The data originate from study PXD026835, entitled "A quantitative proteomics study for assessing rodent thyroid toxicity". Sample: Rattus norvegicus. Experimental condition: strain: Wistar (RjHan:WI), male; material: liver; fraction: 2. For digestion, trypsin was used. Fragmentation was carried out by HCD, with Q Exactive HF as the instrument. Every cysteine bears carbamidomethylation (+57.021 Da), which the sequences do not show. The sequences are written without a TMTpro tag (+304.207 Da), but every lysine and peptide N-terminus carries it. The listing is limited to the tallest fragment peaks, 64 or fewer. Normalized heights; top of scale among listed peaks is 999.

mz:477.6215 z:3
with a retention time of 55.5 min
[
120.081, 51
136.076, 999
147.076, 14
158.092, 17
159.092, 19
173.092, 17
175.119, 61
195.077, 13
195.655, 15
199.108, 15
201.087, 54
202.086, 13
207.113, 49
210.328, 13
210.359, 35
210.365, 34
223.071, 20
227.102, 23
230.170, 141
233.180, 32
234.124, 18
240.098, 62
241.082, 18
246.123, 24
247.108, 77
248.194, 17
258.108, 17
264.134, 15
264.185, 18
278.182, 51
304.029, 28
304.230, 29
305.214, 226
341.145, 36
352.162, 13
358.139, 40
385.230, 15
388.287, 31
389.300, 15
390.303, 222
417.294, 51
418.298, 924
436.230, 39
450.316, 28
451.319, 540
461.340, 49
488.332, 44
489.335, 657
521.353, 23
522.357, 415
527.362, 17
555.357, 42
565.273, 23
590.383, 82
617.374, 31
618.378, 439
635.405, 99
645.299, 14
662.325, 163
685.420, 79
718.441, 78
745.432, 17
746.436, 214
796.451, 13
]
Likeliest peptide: LAEQYAK
Match confidence: 0.99
PTMs: only the fixed ones | Share of listed intensity explained: 76% | Source protein: Ornithine transcarbamylase, mitochondrial (Otc, P00481) | Protein positions: 232-238 | Protein's organism: Rattus norvegicus | Observed mass: 1429.843 Da
Interpreted peaks: 136.076 -> Y immonium, 418.298 -> b1, 489.335 -> b2, 451.319 -> y1, 618.378 -> b3, 522.357 -> y2, 305.214 -> cleaved tag, 390.303 -> a1, 746.436 -> b4, 590.383 -> a3, 685.420 -> y3, 718.441 -> a4, 240.098 -> int(EQ-H2O), 201.087 -> int(AE), 461.340 -> a2, 258.108 -> int(EQ), 173.092 -> int(AE-CO), 796.451 -> y4-NH3